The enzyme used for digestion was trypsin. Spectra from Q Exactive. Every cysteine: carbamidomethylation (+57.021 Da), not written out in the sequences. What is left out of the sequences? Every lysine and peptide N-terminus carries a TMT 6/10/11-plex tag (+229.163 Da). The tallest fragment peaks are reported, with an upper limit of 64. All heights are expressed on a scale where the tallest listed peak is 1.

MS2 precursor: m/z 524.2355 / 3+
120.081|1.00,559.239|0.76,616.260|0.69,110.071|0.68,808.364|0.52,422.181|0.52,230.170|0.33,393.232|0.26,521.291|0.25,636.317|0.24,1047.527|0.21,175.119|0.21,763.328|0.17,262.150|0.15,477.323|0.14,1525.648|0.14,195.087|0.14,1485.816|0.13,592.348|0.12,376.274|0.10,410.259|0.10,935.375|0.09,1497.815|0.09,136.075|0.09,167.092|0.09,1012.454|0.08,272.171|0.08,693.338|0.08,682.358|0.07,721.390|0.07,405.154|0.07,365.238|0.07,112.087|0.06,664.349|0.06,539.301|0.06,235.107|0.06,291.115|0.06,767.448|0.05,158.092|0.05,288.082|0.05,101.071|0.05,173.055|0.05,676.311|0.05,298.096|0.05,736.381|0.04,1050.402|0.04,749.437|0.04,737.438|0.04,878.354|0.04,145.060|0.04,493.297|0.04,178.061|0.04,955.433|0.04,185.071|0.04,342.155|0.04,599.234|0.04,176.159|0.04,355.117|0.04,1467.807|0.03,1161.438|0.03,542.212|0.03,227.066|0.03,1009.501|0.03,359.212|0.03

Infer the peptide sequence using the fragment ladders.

Charge 3+ and m/z 524.2355 put the neutral mass of the precursor at 1569.685 Da.

y series read C-terminus first; origin at water plus a proton (19.018):
y1 175.119: +156.101 = R
y2 262.150: +87.031 = S
y3 422.181: +160.031 = C(+57.02)
y4 559.239: +137.058 = H
y5 616.260: +57.021 = G
y6 763.328: +147.068 = F
y7 878.354: +115.026 = D
y8 935.375: +57.021 = G
y9 1050.402: +115.027 = tentatively D
Whole peptide (MH+) minus the last y ion: 520.29 = perhaps Q + Y, after taking off the terminal +229.16 (order unknown)

b series read N-terminus first; origin at a proton (1.007):
b1 393.232: +392.225 = Y with the terminal +229.16
b2 521.291: +128.059 = Q
b3 636.317: +115.026 = tentatively D
b4 693.338: +57.021 = G
b5 808.364: +115.026 = D
b6 955.433: +147.069 = F
b7 1012.454: +57.021 = G

What the steps support is YQ[gap 115.026]GDFGHCSR; they leave the rest open.

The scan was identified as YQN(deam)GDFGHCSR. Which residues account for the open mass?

N(deam) weighs 115.027, for the gap of 115.026.
Its calculated mass is 1569.683 Da, and the precursor gives 1569.685.

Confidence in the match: very high
Fragment ions: 101.071 imm(Q), 110.071 imm(H), 112.087 imm(R-NH3), 120.081 imm(F), 136.075 imm(Y), 145.060 int. N(deam)G-CO, 158.092 y1-NH3, 167.092 int. GH-CO, 173.055 int. N(deam)G, 175.119 y1, 195.087 int. GH, 230.170 whole tag, 262.150 y2, 288.082 int. N(deam)GD, 298.096 int. HC, 342.155 int. FGH, 355.117 int. GHC, 365.238 a1, 393.232 b1, 405.154 y3-NH3, 422.181 y3, 493.297 a2, 521.291 b2, 542.212 y4-NH3, 559.239 y4, 599.234 y5-NH3, 616.260 y5, 636.317 b3, 676.311 b4-NH3, 693.338 b4, 763.328 y6, 808.364 b5, 878.354 y7, 935.375 y8, 955.433 b6, 1012.454 b7, 1050.402 y9, 1161.438 y10-NH3